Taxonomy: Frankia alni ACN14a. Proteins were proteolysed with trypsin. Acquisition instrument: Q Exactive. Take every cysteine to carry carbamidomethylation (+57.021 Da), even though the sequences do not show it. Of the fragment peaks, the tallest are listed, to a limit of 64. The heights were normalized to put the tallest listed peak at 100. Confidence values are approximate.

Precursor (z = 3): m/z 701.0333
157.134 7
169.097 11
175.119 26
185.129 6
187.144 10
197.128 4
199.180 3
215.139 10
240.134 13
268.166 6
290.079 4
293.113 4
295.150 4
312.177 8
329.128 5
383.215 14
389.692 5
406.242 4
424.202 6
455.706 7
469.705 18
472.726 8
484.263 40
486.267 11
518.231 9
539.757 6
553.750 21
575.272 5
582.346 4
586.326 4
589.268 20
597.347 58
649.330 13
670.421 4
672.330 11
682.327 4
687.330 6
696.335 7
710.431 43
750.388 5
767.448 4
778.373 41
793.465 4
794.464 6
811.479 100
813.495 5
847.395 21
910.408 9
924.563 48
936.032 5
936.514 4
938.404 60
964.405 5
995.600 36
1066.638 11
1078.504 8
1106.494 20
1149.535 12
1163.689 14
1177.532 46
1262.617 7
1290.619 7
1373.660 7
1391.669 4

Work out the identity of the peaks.
157.134 is int AI-CO, 169.097 is int PA, 175.119 is y1, 185.129 is int AI, 187.144 is int IT-CO, 197.128 is int IT-H2O, 215.139 is int IT, 240.134 is int PAA, 290.079 is int EC, 293.113 is int YE, 295.150 is y2-NH3, 312.177 is y2, 329.128 is int CPA, 383.215 is y3, 389.692 is b6(2+), 406.242 is y7(2+), 469.705 is b7(2+), 484.263 is y4, 486.267 is b4, 518.231 is b8(2+), 553.750 is b9(2+), 582.346 is y11(2+), 589.268 is b10(2+), 597.347 is y5, 649.330 is b5, 687.330 is b12-H2O(2+), 696.335 is b12(2+), 710.431 is y6, 778.373 is b6, 793.465 is y7-H2O, 811.479 is y7, 910.408 is a7, 924.563 is y8, 938.404 is b7, 995.600 is y9, 1066.638 is y10, 1078.504 is a9, 1106.494 is b9, 1149.535 is a10, 1163.689 is y11, 1177.532 is b10, 1262.617 is a11, 1290.619 is b11, 1373.660 is b12-H2O, 1391.669 is b12

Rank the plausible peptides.
SREIYECPAAITLLTAHR (99%)

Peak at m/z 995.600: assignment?
The peak at m/z 995.600 is assigned to y9, which represents the last 9 residues (AITLLTAHR), charge 1+.

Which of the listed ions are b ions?
b4, b5, b6, b7, b8, b9, b10, b11 and b12.